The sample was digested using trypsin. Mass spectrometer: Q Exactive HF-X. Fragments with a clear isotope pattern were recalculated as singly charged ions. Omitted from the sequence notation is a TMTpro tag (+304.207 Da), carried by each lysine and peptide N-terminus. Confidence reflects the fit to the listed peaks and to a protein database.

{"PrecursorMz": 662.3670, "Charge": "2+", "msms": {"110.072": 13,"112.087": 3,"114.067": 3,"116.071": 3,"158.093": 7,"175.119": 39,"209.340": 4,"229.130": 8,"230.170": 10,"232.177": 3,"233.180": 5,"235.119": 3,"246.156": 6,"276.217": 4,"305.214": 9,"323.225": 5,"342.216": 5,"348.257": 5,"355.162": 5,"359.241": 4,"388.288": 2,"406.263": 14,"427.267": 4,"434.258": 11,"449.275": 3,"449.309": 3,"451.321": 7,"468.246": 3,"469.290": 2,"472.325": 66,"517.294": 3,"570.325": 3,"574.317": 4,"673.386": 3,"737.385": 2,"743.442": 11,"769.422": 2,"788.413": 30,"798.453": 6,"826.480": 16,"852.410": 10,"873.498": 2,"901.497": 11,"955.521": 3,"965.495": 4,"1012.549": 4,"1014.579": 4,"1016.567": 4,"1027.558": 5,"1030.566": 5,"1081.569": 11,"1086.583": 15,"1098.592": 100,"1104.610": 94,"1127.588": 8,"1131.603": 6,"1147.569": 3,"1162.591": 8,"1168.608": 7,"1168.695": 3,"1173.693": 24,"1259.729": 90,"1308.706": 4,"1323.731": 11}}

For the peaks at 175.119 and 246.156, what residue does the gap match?
The gap comes to 71.037. The residue that fits is alanine (A), residue mass 71.037.

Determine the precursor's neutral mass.
With 1.00728 as the proton mass, (m/z − 1.00728) × 2 = 1322.719 Da.

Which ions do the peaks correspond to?
- 472.325: y4
- 175.119: y1
- 788.413: b5-CH4SO
- 826.480: y8-CH4SO
- 406.263: a1
- 1323.731: parent
- 901.497: b6-CH4SO
- 743.442: y7
- 434.258: b1
- 852.410: b5
- 305.214: tag ion
- 229.130: y2-NH3
- 158.093: y1-NH3
- 1131.603: b8-H2O
- 246.156: y2
- 342.216: y3-NH3
- 359.241: y3
- 965.495: b6
- 1014.579: b7-CH4SO
- 574.317: b3-CH4SO
- 112.087: R-NH3 immonium
- 673.386: b4-CH4SO
- 517.294: b2-CH4SO
- 570.325: y5-NH3
- 737.385: b4

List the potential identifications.
1. EM[+15.9949]GVDIIAR: firm

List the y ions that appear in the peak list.
y1, y2, y3, y4 and y7.

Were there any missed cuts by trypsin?
There are none.

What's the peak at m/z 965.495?
m/z 965.495: b6, the first 6 residues (EMGVDI), charge 1+.